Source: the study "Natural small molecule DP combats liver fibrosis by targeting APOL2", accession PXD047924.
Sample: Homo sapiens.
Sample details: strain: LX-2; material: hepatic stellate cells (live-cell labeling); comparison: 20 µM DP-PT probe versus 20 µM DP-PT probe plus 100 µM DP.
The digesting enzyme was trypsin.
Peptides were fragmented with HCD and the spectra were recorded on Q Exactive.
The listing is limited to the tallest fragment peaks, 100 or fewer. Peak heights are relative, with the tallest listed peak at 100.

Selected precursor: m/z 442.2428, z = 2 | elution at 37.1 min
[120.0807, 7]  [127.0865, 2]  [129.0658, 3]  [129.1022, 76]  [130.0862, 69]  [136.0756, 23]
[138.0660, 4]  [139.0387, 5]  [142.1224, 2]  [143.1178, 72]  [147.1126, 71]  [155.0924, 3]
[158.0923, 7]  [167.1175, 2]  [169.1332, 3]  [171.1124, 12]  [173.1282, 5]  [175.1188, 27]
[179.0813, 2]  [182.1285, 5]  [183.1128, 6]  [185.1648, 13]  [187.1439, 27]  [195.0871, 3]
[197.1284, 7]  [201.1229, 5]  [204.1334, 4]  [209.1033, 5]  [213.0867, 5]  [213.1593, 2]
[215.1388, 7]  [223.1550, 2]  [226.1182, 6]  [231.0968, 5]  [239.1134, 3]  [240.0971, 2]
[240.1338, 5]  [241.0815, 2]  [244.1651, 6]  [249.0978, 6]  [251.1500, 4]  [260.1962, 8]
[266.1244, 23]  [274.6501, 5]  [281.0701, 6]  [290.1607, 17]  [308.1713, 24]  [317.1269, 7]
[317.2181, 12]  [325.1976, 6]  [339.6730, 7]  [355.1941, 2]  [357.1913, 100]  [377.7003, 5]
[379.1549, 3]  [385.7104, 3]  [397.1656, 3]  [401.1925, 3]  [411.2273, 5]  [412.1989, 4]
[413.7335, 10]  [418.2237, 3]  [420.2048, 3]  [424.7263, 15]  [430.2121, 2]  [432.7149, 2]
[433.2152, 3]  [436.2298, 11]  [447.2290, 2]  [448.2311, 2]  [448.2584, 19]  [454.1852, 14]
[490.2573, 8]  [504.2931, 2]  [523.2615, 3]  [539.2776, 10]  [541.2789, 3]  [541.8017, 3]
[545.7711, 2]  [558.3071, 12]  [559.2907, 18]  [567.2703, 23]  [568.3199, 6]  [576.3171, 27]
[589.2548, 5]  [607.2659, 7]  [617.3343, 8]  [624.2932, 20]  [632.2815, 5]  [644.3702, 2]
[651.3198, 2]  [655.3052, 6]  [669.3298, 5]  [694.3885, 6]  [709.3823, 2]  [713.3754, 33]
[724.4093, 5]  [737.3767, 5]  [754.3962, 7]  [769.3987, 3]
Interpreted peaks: 147.1126 -> y1 +K | 260.1962 -> y2 +I | 317.2181 -> y3 +G | 448.2584 -> y4 +M | 576.3171 -> y5 +Q | 713.3754 -> y6 +H | 357.1913 -> y6(2+) | 413.7335 -> y7(2+) +L | 171.1124 -> b2 +GL | 308.1713 -> b3 +H | 436.2298 -> b4 +Q | 567.2703 -> b5 +M | 624.2932 -> b6 +G | 737.3767 -> b7 +I | 129.1022 -> y1-H2O | 130.0862 -> y1-NH3 | 559.2907 -> y5-NH3 | 290.1607 -> b3-H2O | 418.2237 -> b4-H2O | 607.2659 -> b6-NH3 | 143.1178 -> a2 | 539.2776 -> a5 | 709.3823 -> a7 | 223.1550 -> int(LH-CO) | 251.1500 -> int(LH) | 266.1244 -> int(HQ) | 317.1269 -> int(QMG) | 397.1656 -> int(HQM) | 430.2121 -> int(QMGI) | 454.1852 -> int(HQMG)
Peptide: GLHQMGIK (high, 99%)
PTMs: none
Molecular formula: C38H66N12O10S
Monoisotopic mass: 882.4746 Da
Mass error: -4.0 ppm
Matched intensity: 64%
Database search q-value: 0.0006
Source protein: Filamin-C (FLNC, Q14315)
Position in protein: 1832-1839
Taxon: Homo sapiens
Observed mass: 882.471 Da
Stretches of unproven order: none